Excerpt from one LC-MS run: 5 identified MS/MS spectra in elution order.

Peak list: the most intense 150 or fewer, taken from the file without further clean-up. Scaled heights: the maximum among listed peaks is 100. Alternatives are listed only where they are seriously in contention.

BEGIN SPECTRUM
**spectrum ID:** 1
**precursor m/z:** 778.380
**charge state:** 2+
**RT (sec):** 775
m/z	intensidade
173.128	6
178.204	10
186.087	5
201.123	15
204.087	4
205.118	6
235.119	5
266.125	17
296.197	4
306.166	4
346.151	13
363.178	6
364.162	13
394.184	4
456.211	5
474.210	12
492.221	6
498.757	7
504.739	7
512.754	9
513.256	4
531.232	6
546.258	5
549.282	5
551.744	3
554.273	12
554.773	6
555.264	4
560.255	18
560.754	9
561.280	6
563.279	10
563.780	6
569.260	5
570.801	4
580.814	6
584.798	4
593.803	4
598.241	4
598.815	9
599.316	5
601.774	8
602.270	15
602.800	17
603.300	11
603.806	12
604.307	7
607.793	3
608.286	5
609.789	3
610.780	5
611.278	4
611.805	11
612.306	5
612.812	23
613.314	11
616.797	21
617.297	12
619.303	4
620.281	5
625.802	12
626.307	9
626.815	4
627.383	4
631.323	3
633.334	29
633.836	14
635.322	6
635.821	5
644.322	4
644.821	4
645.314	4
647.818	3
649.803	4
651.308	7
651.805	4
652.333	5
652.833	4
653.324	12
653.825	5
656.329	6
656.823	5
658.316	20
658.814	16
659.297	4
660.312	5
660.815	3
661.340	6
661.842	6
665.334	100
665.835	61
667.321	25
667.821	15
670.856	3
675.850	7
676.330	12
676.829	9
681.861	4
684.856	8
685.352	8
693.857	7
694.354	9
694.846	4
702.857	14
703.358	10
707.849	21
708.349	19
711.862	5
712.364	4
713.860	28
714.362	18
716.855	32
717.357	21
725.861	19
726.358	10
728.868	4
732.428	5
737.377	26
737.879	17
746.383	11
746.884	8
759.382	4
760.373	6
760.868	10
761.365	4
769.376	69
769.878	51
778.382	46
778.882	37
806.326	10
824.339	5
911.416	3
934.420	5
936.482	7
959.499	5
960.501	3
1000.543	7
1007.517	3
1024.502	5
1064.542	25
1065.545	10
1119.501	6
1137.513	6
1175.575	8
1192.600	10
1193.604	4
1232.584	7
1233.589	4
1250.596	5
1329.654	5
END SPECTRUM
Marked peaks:
* 205.118 = y2+
* 306.166 = y3+
* 732.428 = y7+
* 936.482 = y9+
* 1007.517 = y10+
* 1064.542 = y11+
* 1192.600 = y12+
* 1329.654 = y13+
* 665.334 = y13++
* 713.860 = y14++
* 364.162 = b3+
* 492.221 = b4+
* 620.281 = b6+
* 824.339 = b8+
* 1137.513 = b11+
* 569.260 = b11++
* 1250.596 = b12+
* 625.802 = b12++
* 676.330 = b13++
* 725.861 = b14++
* 1000.543 = y11-CH4SO+
* 1175.575 = y12-NH3+
* 633.334 = y13-CH4SO++
* 656.329 = y13-H2O++
* 681.861 = y14-CH4SO++
* 346.151 = b3-H2O+
* 474.210 = b4-H2O+
* 531.232 = b5-H2O+
* 602.270 = b6-H2O+
* 659.297 = b7-H2O+
* 806.326 = b8-H2O+
* 934.420 = b9-H2O+
* 1119.501 = b11-H2O+
* 560.255 = b11-H2O++
* 1232.584 = b12-H2O+
* 616.797 = b12-H2O++
* 667.321 = b13-H2O++
* 716.855 = b14-H2O++
* 746.383 = prec-CH4SO++
* 769.376 = prec-H2O++
* 778.382 = prec++
* 173.128 = int TV-CO
* 186.087 = int QG
* 201.123 = int TV
* 235.119 = int PH
* 266.125 = int HQ
* 363.178 = int PHQ
* 394.184 = int HQGA
* 560.754 = b11-H2O++ 13C
* 617.297 = b12-H2O++ 13C
* 626.307 = b12++ 13C
* 633.836 = y13-CH4SO++ 13C
* 665.835 = y13++ 13C
* 667.821 = b13-H2O++ 13C
* 676.829 = b13++ 13C
* 714.362 = y14++ 13C
* 717.357 = b14-H2O++ 13C
* 726.358 = b14++ 13C
* 746.884 = prec-CH4SO++ 13C
* 769.878 = prec-H2O++ 13C
* 778.882 = prec++ 13C
* 1065.545 = y11+ 13C
* 1193.604 = y12+ 13C
* 1233.589 = b12-H2O+ 13C
Match: EPHQGAGM(ox)KGQITVS
Match probability: 99%

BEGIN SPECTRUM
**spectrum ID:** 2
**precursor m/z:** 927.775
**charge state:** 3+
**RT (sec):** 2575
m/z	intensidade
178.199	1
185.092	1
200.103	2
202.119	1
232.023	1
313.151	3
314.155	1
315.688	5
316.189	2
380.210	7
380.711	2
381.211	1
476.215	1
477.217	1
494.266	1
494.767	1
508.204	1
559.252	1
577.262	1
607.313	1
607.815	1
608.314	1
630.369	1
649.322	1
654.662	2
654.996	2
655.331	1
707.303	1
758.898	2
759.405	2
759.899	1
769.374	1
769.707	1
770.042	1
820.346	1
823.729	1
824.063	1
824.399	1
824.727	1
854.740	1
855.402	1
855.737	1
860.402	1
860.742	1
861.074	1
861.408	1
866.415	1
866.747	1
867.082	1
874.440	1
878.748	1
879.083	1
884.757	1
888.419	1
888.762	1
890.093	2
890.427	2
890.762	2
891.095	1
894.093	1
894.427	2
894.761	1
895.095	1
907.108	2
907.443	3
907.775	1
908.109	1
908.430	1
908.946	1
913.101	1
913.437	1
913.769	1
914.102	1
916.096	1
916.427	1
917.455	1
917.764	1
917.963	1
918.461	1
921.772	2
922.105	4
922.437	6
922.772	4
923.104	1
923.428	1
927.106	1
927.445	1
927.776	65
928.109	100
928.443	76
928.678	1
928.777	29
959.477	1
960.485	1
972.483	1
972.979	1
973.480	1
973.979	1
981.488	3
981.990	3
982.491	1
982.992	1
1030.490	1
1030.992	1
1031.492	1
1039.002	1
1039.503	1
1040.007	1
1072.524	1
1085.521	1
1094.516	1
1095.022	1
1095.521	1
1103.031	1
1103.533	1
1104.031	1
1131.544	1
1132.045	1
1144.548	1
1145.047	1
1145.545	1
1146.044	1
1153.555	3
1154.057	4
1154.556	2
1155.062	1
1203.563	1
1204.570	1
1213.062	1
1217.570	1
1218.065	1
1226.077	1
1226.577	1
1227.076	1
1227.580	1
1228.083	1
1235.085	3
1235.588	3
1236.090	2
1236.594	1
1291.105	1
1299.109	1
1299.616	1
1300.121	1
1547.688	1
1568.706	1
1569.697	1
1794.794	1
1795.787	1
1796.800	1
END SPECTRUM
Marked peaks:
* 630.369 = y5+
* 315.688 = y5++
* 759.405 = y6+
* 380.210 = y6++
* 874.440 = y7+
* 494.266 = y8++
* 607.313 = y10++
* 758.898 = y12++
* 917.455 = y15++
* 981.488 = y16++
* 1039.002 = y17++
* 1103.031 = y18++
* 1153.555 = y19++
* 1235.085 = y20++
* 823.729 = y20+++
* 1299.109 = y21++
* 866.415 = y21+++
* 890.093 = y22+++
* 185.092 = b2+
* 313.151 = b3+
* 476.215 = b4+
* 577.262 = b5+
* 820.346 = b7+
* 1568.706 = b13+
* 1794.794 = b15+
* 908.946 = y15-NH3++
* 972.483 = y16-H2O++
* 972.979 = y16-NH3++
* 1030.490 = y17-NH3++
* 1094.516 = y18-NH3++
* 1144.548 = y19-H2O++
* 1145.047 = y19-NH3++
* 1226.077 = y20-H2O++
* 1226.577 = y20-NH3++
* 559.252 = b5-H2O+
* 921.772 = prec-H2O+++
* 922.105 = prec-NH3+++
* 927.776 = prec+++
* 200.103 = int AQ
* 508.204 = int YTQD
* 314.155 = b3+ 13C
* 316.189 = y5++ 13C
* 380.711 = y6++ 13C
* 381.211 = y6++ 13C2
* 477.217 = b4+ 13C
* 494.767 = y8++ 13C
* 607.815 = y10++ 13C
* 608.314 = y10++ 13C2
* 824.063 = y20+++ 13C
* 824.399 = y20+++ 13C2
* 824.727 = y20+++ 13C3
* 866.747 = y21+++ 13C
* 867.082 = y21+++ 13C2
* 890.427 = y22+++ 13C
* 890.762 = y22+++ 13C2
* 891.095 = y22+++ 13C3
* 917.963 = y15++ 13C
* 918.461 = y15++ 13C2
* 922.437 = prec-NH3+++ 13C
* 922.772 = prec-NH3+++ 13C2
* 923.104 = prec-NH3+++ 13C3
* 928.109 = prec+++ 13C
* 928.443 = prec+++ 13C2
* 928.777 = prec+++ 13C3
* 973.480 = y16-NH3++ 13C
* 973.979 = y16-NH3++ 13C2
* 981.990 = y16++ 13C
* 982.491 = y16++ 13C2
* 982.992 = y16++ 13C3
* 1030.992 = y17-NH3++ 13C
* 1031.492 = y17-NH3++ 13C2
* 1039.503 = y17++ 13C
* 1040.007 = y17++ 13C2
* 1095.022 = y18-NH3++ 13C
* 1095.521 = y18-NH3++ 13C2
* 1103.533 = y18++ 13C
* 1104.031 = y18++ 13C2
* 1145.545 = y19-NH3++ 13C
* 1146.044 = y19-NH3++ 13C2
* 1154.057 = y19++ 13C
* 1154.556 = y19++ 13C2
* 1155.062 = y19++ 13C3
* 1227.076 = y20-NH3++ 13C
* 1227.580 = y20-NH3++ 13C2
* 1228.083 = y20-NH3++ 13C3
* 1235.588 = y20++ 13C
* 1236.090 = y20++ 13C2
* 1236.594 = y20++ 13C3
* 1299.616 = y21++ 13C
* 1300.121 = y21++ 13C2
* 1569.697 = b13+ 13C
* 1795.787 = b15+ 13C
* 1796.800 = b15+ 13C2
Match: (ac)-AAQYTQDQSTEFRPELDEPRRTT
Match probability: 99%

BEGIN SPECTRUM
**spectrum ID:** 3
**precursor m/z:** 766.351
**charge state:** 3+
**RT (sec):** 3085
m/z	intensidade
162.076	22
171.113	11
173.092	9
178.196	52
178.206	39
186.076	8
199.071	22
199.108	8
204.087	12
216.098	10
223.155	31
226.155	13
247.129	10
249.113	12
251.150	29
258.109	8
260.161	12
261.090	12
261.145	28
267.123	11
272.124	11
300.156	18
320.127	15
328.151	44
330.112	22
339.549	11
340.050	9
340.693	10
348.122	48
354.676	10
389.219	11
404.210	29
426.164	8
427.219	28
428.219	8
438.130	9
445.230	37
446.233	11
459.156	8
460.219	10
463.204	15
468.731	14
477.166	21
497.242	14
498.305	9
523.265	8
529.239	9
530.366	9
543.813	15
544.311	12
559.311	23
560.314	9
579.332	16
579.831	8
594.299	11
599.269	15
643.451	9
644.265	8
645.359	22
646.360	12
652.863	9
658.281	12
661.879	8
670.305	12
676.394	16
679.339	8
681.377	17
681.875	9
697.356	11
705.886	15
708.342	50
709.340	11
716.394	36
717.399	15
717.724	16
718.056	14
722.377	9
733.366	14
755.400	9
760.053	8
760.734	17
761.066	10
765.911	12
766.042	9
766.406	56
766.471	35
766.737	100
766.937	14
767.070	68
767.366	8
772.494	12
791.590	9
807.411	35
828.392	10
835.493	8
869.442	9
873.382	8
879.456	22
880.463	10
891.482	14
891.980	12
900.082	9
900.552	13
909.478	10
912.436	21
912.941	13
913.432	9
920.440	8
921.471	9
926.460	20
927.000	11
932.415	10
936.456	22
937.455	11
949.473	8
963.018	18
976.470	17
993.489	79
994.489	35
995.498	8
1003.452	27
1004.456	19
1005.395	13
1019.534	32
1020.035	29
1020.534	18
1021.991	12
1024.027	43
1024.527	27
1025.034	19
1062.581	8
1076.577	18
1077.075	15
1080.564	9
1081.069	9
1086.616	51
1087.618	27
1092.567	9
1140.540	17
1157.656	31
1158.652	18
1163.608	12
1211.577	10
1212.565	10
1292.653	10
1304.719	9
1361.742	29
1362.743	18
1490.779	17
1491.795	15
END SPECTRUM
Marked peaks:
* 261.145 = y2+
* 645.359 = y5+
* 716.394 = y6+
* 879.456 = y7+
* 1092.567 = y9+
* 1163.608 = y10+
* 1292.653 = y11+
* 348.122 = b3+
* 477.166 = b4+
* 1005.395 = b9+
* 976.470 = y8-NH3+
* 199.071 = b2-H2O+
* 330.112 = b3-H2O+
* 459.156 = b4-H2O+
* 320.127 = a3+
* 272.124 = int AEA
* 300.156 = int EAV
* 498.305 = int KQQL
* 646.360 = y5+ 13C
* 717.399 = y6+ 13C
* 880.463 = y7+ 13C
Match: (ac)-SSMESQQNAEAVNYAKQQLE
Match probability: 99%
Probable second peptide in the scan: HINTGANVEGFAGEQELAKALK/3 at m/z 766.40, with b2+ 251.150, b5+ 523.265, y5+ 530.366, b6+ 594.299, y6+ 643.451, b7+ 708.342, y7+ 772.494, b8+ 807.411, y8+ 900.552, b9+ 936.456, y10+ 1086.616, b11+ 1140.540, y11+ 1157.656, b12+ 1211.577, y12+ 1304.719, y13+ 1361.742, y14+ 1490.779

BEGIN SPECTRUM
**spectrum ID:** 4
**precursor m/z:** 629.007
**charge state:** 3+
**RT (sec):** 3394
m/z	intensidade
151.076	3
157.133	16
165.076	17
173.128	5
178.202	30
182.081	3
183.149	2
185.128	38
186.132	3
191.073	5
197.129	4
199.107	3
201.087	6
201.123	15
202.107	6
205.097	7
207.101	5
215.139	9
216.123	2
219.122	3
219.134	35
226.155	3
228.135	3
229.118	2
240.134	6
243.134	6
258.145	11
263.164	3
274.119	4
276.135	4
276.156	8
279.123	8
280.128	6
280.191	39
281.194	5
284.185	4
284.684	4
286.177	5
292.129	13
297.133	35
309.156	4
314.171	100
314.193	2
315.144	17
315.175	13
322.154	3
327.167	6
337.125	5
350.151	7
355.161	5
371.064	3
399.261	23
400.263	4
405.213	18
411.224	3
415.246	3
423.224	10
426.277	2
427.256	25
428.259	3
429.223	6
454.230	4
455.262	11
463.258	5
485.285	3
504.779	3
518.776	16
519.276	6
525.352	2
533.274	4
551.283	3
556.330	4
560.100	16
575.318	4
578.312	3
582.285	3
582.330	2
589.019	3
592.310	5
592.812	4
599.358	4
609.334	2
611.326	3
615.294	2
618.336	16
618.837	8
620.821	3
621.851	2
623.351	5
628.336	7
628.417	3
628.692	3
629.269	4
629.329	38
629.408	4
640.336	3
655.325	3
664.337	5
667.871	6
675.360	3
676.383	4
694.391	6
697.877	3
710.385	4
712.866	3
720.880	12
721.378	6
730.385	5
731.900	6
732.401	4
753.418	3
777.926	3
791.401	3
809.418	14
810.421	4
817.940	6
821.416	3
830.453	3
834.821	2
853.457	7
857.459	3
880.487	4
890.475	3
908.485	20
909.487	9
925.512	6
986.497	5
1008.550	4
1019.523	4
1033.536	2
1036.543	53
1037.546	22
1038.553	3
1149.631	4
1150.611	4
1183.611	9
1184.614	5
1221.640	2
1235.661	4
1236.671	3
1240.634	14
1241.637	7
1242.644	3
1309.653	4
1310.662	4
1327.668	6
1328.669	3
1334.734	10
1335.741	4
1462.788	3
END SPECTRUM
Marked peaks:
* 219.134 = y2+
* 276.156 = y3+
* 423.224 = y4+
* 551.283 = y5+
* 185.128 = b2+
* 314.171 = b3+
* 427.256 = b4+
* 753.418 = b7+
* 1235.661 = b12+
* 618.336 = b12++
* 1334.734 = b13+
* 667.871 = b13++
* 1462.788 = b14+
* 731.900 = b14++
* 201.123 = y2-H2O+
* 258.145 = y3-H2O+
* 405.213 = y4-H2O+
* 533.274 = y5-H2O+
* 986.497 = y10-H2O+
* 720.880 = y14-H2O++
* 609.334 = b12-H2O++
* 157.133 = a2+
* 286.177 = a3+
* 399.261 = a4+
* 240.134 = int PAA
* 274.119 = int FGS-H2O
* 292.129 = int FGS
* 309.156 = int PTQ-H2O
* 327.167 = int PTQ
* 355.161 = int PAAD
* 411.224 = int AEIP
* 454.230 = int PAADV
* 455.262 = int PTQK
* 582.285 = int PAADVQ
* 623.351 = int PTQKPA
* 186.132 = b2+ 13C
* 315.175 = b3+ 13C
* 400.263 = a4+ 13C
* 428.259 = b4+ 13C
* 618.837 = b12++ 13C
* 721.378 = y14-H2O++ 13C
* 732.401 = b14++ 13C
* 1236.671 = b12+ 13C
* 1335.741 = b13+ 13C
Match: IAEIPTQKPAADVQFGSL
Match probability: 99%

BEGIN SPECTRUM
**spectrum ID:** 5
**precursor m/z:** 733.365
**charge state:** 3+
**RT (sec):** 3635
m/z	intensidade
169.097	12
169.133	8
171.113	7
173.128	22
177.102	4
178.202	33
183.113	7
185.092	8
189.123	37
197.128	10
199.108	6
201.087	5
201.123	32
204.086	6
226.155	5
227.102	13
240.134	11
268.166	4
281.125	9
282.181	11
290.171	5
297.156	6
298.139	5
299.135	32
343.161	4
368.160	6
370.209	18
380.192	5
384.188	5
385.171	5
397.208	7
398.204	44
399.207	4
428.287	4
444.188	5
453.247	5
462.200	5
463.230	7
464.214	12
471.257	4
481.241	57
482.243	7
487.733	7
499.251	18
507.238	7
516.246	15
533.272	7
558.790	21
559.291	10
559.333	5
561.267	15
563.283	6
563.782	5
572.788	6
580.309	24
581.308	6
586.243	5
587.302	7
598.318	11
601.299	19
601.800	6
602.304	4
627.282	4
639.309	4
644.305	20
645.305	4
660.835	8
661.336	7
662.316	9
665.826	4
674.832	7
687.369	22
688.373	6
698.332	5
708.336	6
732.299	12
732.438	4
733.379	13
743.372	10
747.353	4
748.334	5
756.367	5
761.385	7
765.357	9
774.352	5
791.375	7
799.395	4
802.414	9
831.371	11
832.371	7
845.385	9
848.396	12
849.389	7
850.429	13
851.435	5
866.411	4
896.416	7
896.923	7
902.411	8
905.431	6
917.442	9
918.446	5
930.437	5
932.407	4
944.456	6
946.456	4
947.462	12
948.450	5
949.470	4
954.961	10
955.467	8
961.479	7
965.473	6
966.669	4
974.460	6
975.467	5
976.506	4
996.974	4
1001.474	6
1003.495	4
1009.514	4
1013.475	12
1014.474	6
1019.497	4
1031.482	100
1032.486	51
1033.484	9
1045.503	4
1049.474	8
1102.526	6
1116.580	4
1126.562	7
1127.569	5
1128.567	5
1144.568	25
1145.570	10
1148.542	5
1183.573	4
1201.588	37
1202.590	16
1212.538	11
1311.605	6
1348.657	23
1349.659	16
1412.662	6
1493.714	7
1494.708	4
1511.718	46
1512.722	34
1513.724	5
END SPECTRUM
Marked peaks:
* 189.123 = y2+
* 290.171 = y3+
* 687.369 = y7+
* 850.429 = y8+
* 201.123 = b2+
* 428.287 = b4+
* 559.333 = b5+
* 802.414 = b8+
* 917.442 = b9+
* 974.460 = b10+
* 487.733 = b10++
* 1031.482 = b11+
* 516.246 = b11++
* 1144.568 = b12+
* 572.788 = b12++
* 1201.588 = b13+
* 601.299 = b13++
* 1348.657 = b14+
* 674.832 = b14++
* 1511.718 = b15+
* 756.367 = b15++
* 905.431 = b18++
* 954.961 = b19++
* 171.113 = y2-H2O+
* 183.113 = b2-H2O+
* 282.181 = b3-H2O+
* 1013.475 = b11-H2O+
* 507.238 = b11-H2O++
* 1126.562 = b12-H2O+
* 1183.573 = b13-H2O+
* 665.826 = b14-H2O++
* 1493.714 = b15-H2O+
* 747.353 = b15-H2O++
* 896.416 = b18-H2O++
* 946.456 = b19-NH3++
* 996.974 = b20-NH3++
* 173.128 = a2+
* 185.092 = int PS
* 281.125 = int PSN-H2O
* 299.135 = int PSN
* 343.161 = int DGGL
* 368.160 = int GFY
* 398.204 = int PSNV
* 462.200 = int YPSN
* 481.241 = int LGFY
* 499.251 = int PSNVT
* 598.318 = int PSNVTV
* 399.207 = int PSNV 13C
* 482.243 = int LGFY 13C
* 601.800 = b13++ 13C
* 602.304 = b13++ 13C2
* 688.373 = y7+ 13C
* 851.435 = y8+ 13C
* 896.923 = b18-H2O++ 13C
* 918.446 = b9+ 13C
* 955.467 = b19++ 13C
* 975.467 = b10+ 13C
* 1014.474 = b11-H2O+ 13C
* 1032.486 = b11+ 13C
* 1033.484 = b11+ 13C2
* 1127.569 = b12-H2O+ 13C
* 1128.567 = b12-H2O+ 13C2
* 1145.570 = b12+ 13C
* 1202.590 = b13+ 13C
* 1349.659 = b14+ 13C
* 1494.708 = b15-H2O+ 13C
* 1512.722 = b15+ 13C
* 1513.724 = b15+ 13C2
Match: VTVKMGADDGGLGFYPSNVTVA
Match probability: 99%

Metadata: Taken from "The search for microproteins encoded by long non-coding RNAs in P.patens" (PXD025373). Species sampled: Physcomitrium patens. The sample: material: gametophore; extract: endogenous peptides. The workflow contained no protease digestion step. The instrument in this experiment was Q Exactive HF; ions were fragmented by HCD.